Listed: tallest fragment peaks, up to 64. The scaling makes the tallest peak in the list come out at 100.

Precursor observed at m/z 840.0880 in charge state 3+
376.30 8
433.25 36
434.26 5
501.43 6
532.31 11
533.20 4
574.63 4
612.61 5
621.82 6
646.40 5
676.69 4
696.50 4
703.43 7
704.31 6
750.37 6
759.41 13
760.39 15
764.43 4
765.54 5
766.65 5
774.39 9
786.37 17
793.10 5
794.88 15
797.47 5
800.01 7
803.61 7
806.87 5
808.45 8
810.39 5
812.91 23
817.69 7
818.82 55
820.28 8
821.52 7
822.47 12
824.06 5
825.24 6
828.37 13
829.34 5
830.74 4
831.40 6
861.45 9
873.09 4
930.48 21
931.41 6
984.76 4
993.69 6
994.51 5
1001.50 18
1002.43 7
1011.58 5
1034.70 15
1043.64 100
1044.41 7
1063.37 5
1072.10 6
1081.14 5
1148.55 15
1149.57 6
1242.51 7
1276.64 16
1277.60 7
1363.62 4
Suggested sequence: [TMT6plex]-GLENMGVAFQSM[Oxidation]M[Oxidation]TGGNVGK[TMT6plex]
Confidence in the match: 0.99
Other candidates: none
Molecular formula: C100[13C]8H178N26[15N]2O34S3
Explained intensity: 59%
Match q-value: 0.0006
Protein's organism: Mus musculus
Observed mass: 2517.242 Da
Order not shown by the fragments: G1-M5
Fragment matches:
| m/z | ion |
|---|---|
| 376.30 | y1 |
| 433.25 | y2 |
| 434.26 | y2 M+1 |
| 532.31 | y3 |
| 533.20 | y3 M+1 |
| 621.82 | y10++ |
| 646.40 | y4 |
| 703.43 | y5 |
| 759.41 | y12++ |
| 760.39 | y6 |
| 774.39 | b5 |
| 786.37 | y13-NH3++ or y13-H2O++ |
| 794.88 | y13++ |
| 831.40 | b6 |
| 861.45 | y7 |
| 873.09 | y15++ |
| 930.48 | b7 |
| 931.41 | b7 M+1 |
| 1001.50 | b8 |
| 1002.43 | b8 M+1 |
| 1034.70 | b18-H2O++ |
| 1043.64 | b18++ |
| 1072.10 | b19++ |
| 1148.55 | b9 |
| 1149.57 | b9 M+1 |
| 1242.51 | y10 |
| 1276.64 | b10 |
| 1277.60 | b10 M+1 |
| 1363.62 | b11 |

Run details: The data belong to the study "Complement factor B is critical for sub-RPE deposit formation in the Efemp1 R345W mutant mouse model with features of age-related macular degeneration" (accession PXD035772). The origin of the sample is Mus musculus. Protein digestion was performed with trypsin. The spectra come from Orbitrap Fusion Lumos, and fragmentation was by CID. Expect fragment mass errors of up to 0.5 m/z.